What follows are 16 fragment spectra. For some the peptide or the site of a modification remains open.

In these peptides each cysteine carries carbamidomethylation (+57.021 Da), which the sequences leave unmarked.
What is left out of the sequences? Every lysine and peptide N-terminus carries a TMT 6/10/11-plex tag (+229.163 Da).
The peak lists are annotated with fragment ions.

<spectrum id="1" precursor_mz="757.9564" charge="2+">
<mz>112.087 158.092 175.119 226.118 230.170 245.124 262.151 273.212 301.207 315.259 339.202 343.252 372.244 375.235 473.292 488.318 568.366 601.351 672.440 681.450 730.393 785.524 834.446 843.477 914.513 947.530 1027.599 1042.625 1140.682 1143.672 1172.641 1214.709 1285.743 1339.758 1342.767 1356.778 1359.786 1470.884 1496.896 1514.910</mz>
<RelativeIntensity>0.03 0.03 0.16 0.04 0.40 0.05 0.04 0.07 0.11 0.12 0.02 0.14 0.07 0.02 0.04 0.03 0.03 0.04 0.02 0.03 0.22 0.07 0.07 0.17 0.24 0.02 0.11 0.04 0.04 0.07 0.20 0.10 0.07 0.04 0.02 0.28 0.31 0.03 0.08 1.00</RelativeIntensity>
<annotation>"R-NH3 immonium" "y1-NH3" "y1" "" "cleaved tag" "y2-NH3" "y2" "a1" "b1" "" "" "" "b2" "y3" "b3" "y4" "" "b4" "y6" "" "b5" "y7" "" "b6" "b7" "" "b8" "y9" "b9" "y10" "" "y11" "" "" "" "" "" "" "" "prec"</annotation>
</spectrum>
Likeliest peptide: AATQELALLISR, probability 99%

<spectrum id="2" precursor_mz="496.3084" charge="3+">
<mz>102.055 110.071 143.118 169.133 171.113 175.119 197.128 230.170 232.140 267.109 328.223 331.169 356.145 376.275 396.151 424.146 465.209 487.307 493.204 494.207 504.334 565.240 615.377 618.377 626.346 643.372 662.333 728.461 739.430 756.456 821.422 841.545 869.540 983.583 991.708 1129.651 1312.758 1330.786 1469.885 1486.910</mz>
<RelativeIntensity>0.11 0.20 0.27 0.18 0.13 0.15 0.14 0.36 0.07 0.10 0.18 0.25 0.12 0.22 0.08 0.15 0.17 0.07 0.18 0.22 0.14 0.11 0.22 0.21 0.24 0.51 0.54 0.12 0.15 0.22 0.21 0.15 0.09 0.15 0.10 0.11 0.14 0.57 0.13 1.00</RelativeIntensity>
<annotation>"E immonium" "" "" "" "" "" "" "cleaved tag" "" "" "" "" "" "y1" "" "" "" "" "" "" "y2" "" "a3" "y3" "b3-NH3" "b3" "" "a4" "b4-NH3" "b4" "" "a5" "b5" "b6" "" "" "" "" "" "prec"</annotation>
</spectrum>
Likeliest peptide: RQELLNQK, probability 99%

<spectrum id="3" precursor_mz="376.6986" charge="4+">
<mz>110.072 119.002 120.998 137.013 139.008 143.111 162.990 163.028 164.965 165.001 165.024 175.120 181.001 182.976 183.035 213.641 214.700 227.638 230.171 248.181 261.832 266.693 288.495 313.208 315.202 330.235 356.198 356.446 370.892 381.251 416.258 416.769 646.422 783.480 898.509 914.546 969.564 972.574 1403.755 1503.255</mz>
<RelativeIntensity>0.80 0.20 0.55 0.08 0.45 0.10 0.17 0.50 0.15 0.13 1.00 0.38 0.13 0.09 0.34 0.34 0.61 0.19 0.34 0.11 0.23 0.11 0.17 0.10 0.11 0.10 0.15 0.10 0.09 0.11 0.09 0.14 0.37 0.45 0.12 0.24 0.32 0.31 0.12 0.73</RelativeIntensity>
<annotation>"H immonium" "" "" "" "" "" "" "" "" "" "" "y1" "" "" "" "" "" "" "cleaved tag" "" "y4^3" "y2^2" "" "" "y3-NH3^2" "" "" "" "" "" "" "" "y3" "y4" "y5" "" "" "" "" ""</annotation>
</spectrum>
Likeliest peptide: M[+15.9949]NDDHNKR, probability 99%

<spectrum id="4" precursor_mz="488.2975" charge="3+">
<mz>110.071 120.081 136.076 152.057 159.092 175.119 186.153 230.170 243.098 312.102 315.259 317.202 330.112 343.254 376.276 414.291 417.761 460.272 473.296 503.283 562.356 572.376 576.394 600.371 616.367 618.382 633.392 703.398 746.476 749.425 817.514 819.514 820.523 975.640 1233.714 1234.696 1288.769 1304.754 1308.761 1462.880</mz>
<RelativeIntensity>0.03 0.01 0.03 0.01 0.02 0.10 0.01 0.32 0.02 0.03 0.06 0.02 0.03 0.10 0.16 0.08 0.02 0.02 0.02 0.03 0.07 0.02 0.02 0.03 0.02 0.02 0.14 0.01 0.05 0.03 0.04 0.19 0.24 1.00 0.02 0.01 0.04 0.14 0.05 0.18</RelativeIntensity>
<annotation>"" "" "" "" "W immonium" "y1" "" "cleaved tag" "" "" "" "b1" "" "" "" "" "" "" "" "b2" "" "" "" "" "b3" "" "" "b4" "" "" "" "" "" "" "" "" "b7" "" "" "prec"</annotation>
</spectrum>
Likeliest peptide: SWLSLKDR, probability 90%

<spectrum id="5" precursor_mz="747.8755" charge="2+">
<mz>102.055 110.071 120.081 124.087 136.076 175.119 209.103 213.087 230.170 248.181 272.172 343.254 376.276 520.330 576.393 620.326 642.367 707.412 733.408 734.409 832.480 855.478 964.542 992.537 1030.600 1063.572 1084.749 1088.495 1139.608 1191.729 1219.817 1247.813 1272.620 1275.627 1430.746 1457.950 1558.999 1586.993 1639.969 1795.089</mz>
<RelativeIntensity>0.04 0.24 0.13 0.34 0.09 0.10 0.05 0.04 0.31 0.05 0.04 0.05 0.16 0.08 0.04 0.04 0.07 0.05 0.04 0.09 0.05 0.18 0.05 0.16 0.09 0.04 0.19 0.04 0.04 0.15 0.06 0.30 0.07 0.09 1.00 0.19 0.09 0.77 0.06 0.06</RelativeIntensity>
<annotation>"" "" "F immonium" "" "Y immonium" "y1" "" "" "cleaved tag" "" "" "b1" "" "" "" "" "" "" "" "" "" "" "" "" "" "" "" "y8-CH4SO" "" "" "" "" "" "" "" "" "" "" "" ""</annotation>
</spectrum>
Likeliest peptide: LM[+15.9949]NFMYFQR, probability 50%; LMNFM[+15.9949]YFQR, probability 40%
Same sequence; the site is what is uncertain.

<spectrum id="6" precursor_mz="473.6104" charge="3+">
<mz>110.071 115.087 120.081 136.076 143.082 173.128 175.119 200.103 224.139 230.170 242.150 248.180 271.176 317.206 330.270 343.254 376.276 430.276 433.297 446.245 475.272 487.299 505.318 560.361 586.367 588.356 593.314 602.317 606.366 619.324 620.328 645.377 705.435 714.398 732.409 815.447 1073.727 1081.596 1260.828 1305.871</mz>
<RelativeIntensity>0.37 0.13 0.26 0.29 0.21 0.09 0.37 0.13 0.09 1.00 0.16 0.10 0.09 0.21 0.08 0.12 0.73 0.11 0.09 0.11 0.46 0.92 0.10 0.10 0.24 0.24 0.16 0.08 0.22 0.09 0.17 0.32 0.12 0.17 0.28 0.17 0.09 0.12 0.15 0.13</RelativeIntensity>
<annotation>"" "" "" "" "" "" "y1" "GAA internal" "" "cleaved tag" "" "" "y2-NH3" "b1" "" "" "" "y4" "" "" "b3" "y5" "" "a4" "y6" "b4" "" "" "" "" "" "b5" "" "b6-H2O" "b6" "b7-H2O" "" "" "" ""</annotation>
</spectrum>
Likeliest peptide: STGLGSTVGAALR, probability 99%

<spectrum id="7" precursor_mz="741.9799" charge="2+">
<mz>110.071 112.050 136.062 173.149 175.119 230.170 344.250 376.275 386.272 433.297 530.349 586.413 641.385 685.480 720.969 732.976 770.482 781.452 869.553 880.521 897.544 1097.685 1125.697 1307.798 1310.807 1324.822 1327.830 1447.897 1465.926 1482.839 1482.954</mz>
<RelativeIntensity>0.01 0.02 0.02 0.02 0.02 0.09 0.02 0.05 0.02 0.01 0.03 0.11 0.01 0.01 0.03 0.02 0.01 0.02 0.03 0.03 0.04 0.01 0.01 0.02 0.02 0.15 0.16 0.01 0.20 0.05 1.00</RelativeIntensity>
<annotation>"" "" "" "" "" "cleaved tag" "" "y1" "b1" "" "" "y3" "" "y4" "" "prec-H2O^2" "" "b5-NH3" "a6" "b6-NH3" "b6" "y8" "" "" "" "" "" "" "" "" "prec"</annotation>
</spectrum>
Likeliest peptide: RGQQVVPLK, probability 90%

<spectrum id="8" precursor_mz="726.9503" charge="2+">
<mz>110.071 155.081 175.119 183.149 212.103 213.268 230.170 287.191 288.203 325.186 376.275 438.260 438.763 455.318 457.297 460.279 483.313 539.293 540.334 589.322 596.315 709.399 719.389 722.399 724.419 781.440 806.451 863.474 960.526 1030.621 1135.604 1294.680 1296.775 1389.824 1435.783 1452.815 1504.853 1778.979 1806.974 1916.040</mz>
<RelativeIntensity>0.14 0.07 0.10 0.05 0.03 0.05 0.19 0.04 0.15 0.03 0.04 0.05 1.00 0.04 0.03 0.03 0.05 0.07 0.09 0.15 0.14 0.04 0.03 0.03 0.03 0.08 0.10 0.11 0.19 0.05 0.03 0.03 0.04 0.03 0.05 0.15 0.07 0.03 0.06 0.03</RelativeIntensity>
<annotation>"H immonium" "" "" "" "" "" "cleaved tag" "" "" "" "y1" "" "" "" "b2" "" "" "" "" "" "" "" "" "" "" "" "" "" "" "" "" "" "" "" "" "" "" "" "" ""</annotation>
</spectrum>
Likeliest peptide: VQLQEHLK, probability 90%

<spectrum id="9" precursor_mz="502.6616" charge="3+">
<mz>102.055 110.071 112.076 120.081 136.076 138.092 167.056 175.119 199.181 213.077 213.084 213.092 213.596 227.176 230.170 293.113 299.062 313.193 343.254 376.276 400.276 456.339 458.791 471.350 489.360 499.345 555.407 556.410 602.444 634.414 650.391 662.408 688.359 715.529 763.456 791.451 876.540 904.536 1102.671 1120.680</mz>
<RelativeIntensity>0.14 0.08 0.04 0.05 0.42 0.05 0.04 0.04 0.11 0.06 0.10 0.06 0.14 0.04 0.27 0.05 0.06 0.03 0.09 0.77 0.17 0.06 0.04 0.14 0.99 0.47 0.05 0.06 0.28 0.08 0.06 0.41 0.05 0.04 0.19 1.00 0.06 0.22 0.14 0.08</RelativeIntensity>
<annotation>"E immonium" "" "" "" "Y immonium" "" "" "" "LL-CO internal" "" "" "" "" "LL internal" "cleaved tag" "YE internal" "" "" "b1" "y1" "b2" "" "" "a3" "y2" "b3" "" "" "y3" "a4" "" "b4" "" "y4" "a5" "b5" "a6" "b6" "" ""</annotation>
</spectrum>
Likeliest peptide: LGVYELLLK, probability 99%

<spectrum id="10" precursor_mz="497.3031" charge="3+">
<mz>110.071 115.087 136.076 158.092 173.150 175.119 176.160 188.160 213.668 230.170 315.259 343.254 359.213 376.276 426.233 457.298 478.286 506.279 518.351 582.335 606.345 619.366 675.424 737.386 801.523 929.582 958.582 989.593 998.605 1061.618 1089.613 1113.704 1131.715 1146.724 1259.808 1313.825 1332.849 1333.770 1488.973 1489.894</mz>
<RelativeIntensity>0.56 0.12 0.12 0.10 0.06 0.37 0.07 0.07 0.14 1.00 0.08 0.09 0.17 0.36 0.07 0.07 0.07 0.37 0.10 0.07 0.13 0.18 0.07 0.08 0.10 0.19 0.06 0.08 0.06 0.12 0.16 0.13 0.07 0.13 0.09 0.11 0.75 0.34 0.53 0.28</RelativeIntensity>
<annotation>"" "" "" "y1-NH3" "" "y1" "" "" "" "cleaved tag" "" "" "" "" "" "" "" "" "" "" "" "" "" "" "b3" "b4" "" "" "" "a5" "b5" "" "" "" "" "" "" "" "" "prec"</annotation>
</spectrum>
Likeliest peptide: DKVQCILR, probability 90%

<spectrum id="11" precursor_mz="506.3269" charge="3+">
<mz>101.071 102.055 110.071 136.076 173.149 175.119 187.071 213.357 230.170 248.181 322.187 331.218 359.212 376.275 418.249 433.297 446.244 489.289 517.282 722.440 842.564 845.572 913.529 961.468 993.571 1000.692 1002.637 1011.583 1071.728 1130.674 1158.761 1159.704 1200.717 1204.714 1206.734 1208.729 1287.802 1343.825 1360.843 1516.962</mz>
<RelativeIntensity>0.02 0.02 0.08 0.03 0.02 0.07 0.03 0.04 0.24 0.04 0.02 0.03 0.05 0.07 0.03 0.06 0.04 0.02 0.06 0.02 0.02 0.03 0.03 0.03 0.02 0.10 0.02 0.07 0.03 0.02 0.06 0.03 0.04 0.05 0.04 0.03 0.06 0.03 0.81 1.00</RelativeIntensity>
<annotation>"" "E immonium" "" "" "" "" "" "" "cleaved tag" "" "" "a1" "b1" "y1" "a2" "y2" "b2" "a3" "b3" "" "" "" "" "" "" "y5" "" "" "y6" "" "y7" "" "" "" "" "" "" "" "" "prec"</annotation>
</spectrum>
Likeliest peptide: ESAPLKGK, probability 99%

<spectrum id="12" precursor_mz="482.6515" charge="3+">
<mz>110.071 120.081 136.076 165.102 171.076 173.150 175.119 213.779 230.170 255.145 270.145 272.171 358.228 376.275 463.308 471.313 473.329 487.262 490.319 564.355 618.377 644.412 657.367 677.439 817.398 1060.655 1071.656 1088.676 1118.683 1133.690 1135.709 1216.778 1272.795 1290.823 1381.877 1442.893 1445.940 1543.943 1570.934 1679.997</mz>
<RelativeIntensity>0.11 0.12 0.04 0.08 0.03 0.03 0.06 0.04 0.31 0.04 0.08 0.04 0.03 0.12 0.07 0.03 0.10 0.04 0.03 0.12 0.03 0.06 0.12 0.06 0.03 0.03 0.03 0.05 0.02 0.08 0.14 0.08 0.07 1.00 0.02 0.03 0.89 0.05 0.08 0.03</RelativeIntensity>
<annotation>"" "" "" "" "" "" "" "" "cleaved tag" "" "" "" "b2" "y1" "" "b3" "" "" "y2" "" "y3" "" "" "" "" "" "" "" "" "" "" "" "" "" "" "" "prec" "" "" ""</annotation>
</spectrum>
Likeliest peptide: GALKQNK, probability 85%

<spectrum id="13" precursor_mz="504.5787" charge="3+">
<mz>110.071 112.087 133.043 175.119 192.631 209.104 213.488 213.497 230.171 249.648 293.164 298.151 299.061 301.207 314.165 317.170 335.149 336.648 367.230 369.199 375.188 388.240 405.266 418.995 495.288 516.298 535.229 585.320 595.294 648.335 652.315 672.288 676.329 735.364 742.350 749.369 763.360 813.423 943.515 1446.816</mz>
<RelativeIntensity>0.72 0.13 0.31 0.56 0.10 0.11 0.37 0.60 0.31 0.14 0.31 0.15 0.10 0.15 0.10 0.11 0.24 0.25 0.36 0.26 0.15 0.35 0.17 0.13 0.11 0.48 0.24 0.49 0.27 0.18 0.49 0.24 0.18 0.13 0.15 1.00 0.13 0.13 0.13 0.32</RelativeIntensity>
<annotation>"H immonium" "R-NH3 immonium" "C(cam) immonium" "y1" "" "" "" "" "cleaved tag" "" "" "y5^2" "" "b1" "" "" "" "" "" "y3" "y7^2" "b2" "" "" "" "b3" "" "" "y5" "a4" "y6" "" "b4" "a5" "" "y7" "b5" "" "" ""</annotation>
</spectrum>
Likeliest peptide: ASQCSPGPEGHR, probability 99%

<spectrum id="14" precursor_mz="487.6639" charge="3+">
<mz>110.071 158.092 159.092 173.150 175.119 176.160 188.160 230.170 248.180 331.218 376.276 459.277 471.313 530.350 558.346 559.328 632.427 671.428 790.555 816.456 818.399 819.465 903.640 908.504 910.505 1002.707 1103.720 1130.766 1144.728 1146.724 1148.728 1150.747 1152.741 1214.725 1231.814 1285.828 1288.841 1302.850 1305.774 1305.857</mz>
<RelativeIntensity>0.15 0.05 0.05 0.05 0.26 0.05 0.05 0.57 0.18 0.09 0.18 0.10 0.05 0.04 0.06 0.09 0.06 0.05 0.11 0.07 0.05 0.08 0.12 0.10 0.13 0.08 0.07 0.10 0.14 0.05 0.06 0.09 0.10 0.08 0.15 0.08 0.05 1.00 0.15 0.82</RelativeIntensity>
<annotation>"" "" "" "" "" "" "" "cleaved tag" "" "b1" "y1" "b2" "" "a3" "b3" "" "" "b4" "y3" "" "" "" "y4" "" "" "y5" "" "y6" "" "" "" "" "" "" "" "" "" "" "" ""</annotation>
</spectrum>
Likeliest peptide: TQVLGKK, probability 98%

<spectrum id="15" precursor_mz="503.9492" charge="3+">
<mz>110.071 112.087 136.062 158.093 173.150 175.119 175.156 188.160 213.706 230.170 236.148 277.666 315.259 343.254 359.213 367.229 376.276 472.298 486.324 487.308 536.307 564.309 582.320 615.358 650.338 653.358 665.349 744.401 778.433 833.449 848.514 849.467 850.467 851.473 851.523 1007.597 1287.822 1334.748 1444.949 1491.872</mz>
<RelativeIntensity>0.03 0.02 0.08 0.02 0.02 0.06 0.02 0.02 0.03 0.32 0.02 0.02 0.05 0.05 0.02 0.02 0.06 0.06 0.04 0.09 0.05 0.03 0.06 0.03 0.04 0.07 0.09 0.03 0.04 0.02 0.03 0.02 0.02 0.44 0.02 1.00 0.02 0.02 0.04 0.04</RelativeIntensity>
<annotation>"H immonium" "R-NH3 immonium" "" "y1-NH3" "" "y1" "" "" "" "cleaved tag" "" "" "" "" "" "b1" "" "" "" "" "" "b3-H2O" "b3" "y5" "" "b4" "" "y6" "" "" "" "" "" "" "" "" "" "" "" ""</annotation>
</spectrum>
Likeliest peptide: HSQALEALQQR, probability 90%

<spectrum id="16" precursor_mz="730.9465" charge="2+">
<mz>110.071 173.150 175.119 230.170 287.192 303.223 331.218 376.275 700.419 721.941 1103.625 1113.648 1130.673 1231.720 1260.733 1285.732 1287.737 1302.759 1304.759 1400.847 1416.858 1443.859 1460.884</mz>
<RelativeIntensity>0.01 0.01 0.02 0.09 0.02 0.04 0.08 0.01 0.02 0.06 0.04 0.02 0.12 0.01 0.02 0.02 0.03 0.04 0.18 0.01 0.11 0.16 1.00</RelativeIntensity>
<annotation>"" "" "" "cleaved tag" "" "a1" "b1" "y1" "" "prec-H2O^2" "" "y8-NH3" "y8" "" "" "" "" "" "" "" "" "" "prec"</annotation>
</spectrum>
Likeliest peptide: TPVSDRVTK, probability 90%

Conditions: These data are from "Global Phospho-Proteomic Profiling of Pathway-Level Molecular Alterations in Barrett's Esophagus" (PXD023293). The sample derives from Homo sapiens. Proteins were cut into peptides with trypsin. Data were collected on Q Exactive HF-X. These are deconvoluted peaks, so an ion of higher charge, the precursor included, can appear at its 1+ m/z.